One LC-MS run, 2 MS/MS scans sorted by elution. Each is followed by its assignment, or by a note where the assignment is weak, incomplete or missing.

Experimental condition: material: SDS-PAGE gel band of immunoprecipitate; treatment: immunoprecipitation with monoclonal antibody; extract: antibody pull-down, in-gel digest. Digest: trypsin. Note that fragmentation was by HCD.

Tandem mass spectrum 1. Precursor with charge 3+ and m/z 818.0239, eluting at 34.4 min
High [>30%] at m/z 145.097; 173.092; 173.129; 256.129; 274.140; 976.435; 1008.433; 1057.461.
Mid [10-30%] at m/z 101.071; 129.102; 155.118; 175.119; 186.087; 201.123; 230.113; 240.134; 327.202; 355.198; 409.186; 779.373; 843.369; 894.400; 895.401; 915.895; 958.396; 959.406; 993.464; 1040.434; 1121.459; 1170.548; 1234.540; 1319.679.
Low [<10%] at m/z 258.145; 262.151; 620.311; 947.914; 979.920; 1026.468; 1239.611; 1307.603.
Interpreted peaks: y1 +R at 175.119, y2 +S at 262.151, y7 at 843.369, y8 +D at 958.396, y9 +Y at 1121.459, y10 +I at 1234.540, y19(2+) at 1040.434, b2 +TA at 173.092, b3 +T at 274.140, y19-CH4SO(2+) at 1008.433, b3-H2O at 256.129, b4-H2O at 355.198, a2 at 145.097, int(TV-CO) at 173.129, int(GGA) at 186.087, int(TV) at 201.123, int(TVG-H2O) at 240.134, int(TVG) at 258.145
Candidates, best first: {"TATVGGAMM(ox)GSTHIYDM(diox)STVMSR": "20%", "TATVGGAM(ox)MGSTHIYDMSTVM(diox)SR": "10%", "TATVGGAMM(ox)GSTHIYDMSTVM(diox)SR": "10%"}

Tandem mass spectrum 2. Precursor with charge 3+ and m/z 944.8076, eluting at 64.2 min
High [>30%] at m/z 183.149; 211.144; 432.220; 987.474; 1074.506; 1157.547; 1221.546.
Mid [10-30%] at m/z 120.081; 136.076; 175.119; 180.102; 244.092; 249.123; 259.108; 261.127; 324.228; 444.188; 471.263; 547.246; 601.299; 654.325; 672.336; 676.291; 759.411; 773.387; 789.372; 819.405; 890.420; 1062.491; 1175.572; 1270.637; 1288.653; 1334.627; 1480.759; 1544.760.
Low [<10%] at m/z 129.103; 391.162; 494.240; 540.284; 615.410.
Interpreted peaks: y1 +R at 175.119, y3 +QE at 432.220, y4 +D at 547.246, y5 +E at 676.291, y6 +L at 789.372, y7 +T at 890.420, y8 +P at 987.474, y8(2+) at 494.240, y9 +S at 1074.506, y10 +M(ox) at 1221.546, y11 +L at 1334.627, y13 +PL at 1544.760, b7 at 672.336, b8 +F at 819.405, b10 +N(deam)Q at 1062.491, b11 +I at 1175.572, b12 +L at 1288.653, y10-CH4SO at 1157.547, y13-CH4SO at 1480.759, b2-H2O at 259.108, b5-H2O at 444.188, b7-H2O at 654.325, b12-H2O at 1270.637, a2 at 249.123, int(PL-CO) at 183.149, int(PL) at 211.144, int(N(deam)Q) at 244.092, int(LM(ox)) at 261.127, int(ILP) at 324.228, int(FN(deam)Q) at 391.162, int(PLLM(ox)) at 471.263, int(PLFN(deam)Q) at 601.299, imm. F at 120.081
Candidates, best first: {"EFGAGPLFN(deam)QILPLLM(ox)SPTLEDQER": "80%", "EFGAGPLFNQ(deam)ILPLLM(ox)SPTLEDQER": "20%"}